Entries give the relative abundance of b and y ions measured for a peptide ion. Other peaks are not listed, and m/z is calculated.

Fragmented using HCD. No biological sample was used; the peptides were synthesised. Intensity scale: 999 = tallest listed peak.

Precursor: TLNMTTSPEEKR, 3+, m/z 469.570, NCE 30
175.119 210 y1
215.139 519 b2
216.632 20 y3^2
303.214 230 y2
329.182 170 b3
329.680 380 y5^2
373.196 220 y6^2
423.719 150 y7^2
432.257 120 y3
460.222 30 b4
474.243 460 y8^2
539.763 340 y9^2
561.299 130 y4
596.785 609 y10^2
653.327 70 y11^2
658.352 999 y5
745.384 629 y6
846.432 799 y7
947.479 939 y8
1078.520 50 y9

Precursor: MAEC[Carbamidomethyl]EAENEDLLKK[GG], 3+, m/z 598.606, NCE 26
203.085 539 b2
261.156 440 y1
308.213 60 y4^2
332.127 300 b3
365.727 80 y5^2
389.251 609 y2
430.248 40 y6^2
487.269 180 y7^2
492.158 200 b4
502.335 829 y3
551.791 90 y8^2
587.309 110 y9^2
615.419 529 y4
621.201 390 b5
651.830 80 y10^2
692.238 430 b6
730.446 999 y5
731.846 290 y11^2
796.367 320 y12^2
821.280 360 b7
831.886 440 y13^2
859.488 290 y6
935.323 170 b8
973.531 260 y7
1064.366 50 b9
1102.574 90 y8
1173.611 60 y9
1179.393 190 b10
1292.477 40 b11
1302.654 30 y10
1405.561 20 b12

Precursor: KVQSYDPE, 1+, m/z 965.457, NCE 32
228.171 40 b2
245.113 240 y2
356.229 160 b3
360.140 60 y3
443.261 70 b4
606.325 140 b5
721.352 999 b6
738.294 40 y6

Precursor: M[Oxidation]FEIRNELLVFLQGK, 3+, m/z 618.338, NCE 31
147.113 80 y1
204.134 300 y2
295.111 190 b2
296.676 20 y5^2
332.193 280 y3
346.211 60 y6^2
404.195 40 b6^2
424.154 150 b3
445.277 380 y4
468.716 719 b7^2
525.258 330 b8^2
537.238 30 b4
581.800 150 b9^2
592.345 999 y5
631.334 60 b10^2
658.888 130 y11^2
691.414 879 y6
715.430 310 y12^2
761.410 20 b12^2
779.951 509 y13^2
804.498 539 y7
807.382 30 b6
853.485 200 y14^2
917.582 70 y8
936.424 420 b7
1049.508 350 b8
1162.593 170 b9
1261.661 50 b10

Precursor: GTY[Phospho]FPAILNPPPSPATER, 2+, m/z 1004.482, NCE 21
175.119 20 y1
402.106 20 b3
549.174 60 b4
573.299 50 y5
717.264 60 b6
730.399 140 y14^2
803.933 50 y15^2
830.348 150 b7
854.437 90 y8
943.432 170 b8
951.489 999 y9
1057.475 649 b9
1065.532 240 y10
1154.528 40 b10
1178.616 160 y11
1291.700 50 y12
1435.666 30 b13
1459.790 60 y14